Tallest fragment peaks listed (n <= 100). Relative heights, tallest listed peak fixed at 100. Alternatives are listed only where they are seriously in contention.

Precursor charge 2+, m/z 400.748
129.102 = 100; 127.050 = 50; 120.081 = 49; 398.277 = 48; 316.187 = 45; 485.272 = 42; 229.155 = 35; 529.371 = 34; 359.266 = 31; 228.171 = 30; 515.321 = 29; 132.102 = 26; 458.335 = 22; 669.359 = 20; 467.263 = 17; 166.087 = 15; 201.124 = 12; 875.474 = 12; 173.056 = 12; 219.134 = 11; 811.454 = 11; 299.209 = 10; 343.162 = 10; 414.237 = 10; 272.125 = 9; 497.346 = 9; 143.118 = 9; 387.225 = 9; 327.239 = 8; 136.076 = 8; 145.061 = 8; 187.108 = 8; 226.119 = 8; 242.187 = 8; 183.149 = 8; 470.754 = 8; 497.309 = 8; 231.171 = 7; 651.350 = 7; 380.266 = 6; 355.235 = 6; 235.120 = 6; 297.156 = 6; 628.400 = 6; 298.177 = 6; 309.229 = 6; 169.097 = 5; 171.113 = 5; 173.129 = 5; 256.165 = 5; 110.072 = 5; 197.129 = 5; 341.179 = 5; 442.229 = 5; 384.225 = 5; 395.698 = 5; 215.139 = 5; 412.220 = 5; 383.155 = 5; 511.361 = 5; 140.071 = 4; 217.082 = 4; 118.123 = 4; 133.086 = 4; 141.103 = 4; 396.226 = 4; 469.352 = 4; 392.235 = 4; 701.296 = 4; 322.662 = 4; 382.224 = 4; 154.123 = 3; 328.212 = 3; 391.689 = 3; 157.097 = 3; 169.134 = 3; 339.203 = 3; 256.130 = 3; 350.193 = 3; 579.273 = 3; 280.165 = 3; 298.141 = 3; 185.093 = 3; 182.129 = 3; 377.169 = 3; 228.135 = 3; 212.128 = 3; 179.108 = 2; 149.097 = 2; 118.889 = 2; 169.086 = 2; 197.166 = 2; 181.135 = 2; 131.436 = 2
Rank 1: GDVAVKVL
Certainty: 55%
Lower-ranked matches: DGVAVLKV (40%)
Another sequence also explains some of the peaks.
Observed mass: 799.481 Da
Ions assigned, taking the likeliest candidate:
132.102 → y1
145.061 → a2
173.056 → b2
231.171 → y2
272.125 → b3
343.162 → b4
359.266 → y3
392.235 → precursor-NH3++
414.237 → a5
442.229 → b5
458.335 → y4
529.371 → y5

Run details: This sample is of Homo sapiens origin. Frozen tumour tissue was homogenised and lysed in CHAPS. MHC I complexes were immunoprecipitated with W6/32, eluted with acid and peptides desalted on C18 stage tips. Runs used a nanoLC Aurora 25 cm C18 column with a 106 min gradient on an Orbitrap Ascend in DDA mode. Recorded for this sample: material: primary tumor tissue (large intestine); clinical group: colorectal adenocarcinoma; extract: HLA class I peptides (W6/32 immunoprecipitation). These are peptides measured without any protease digest. MS/MS acquired on Orbitrap Ascend.